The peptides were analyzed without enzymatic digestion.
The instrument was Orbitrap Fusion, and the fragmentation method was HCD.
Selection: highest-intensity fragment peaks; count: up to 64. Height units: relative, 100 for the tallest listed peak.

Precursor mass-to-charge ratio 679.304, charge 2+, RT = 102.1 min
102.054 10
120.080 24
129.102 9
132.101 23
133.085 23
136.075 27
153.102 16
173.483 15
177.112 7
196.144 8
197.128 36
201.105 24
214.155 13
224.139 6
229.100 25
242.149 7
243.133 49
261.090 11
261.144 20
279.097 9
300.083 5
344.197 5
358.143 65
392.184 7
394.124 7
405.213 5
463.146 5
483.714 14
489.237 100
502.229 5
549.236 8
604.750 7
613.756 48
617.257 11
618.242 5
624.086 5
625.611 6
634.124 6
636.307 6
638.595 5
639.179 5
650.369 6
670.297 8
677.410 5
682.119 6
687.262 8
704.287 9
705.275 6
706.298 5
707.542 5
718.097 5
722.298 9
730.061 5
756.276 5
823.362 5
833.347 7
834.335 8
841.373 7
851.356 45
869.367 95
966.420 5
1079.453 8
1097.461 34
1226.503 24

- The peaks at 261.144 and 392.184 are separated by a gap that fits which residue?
  They sit 131.040 apart, and that matches methionine (M) (residue mass 131.040).

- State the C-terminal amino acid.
  Leucine or isoleucine, i.e. L/I.

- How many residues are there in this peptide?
  Residues: 11.

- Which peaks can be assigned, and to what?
  132.101: y1 +I, 261.144: y2 +E, 392.184: y3 +M, 489.237: y4 +P, 636.307: y5 +F, 242.149: b2 +QL, 405.213: b3 +Y, 722.298: b6 +DDS, 869.367: b7 +F, 966.420: b8 +P, 1097.461: b9 +M, 1226.503: b10 +E, 243.133: y2-H2O, 224.139: b2-H2O, 502.229: b4-H2O, 617.257: b5-H2O, 618.242: b5-NH3, 704.287: b6-H2O, 705.275: b6-NH3, 851.356: b7-H2O, 1079.453: b9-H2O, 214.155: a2, 841.373: a7, 670.297: precursor-H2O 2+, 201.105: int(PM-CO), 229.100: int(PM), 261.090: int(ME), 279.097: int(YD), 358.143: int(PME), 394.124: int(YDD), 102.054: imm(E), 120.080: imm(F), 136.075: imm(Y)

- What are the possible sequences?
  QLYDDSFPMEI
Match confidence: 99%
Not ruled out: none close

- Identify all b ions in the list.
  b2, b3, b6, b7, b8, b9 and b10.

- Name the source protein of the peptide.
  Signal transducer and activator of transcription 1-alpha/beta (STAT1, P42224), residues 20 to 30.

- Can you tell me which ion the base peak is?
  For m/z 489.237, the assignment is y4: the last 4 residues (PMEI), charge 1+.

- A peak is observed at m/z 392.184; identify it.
  The peak at m/z 392.184 is y3: the last 3 residues (MEI), charge 1+.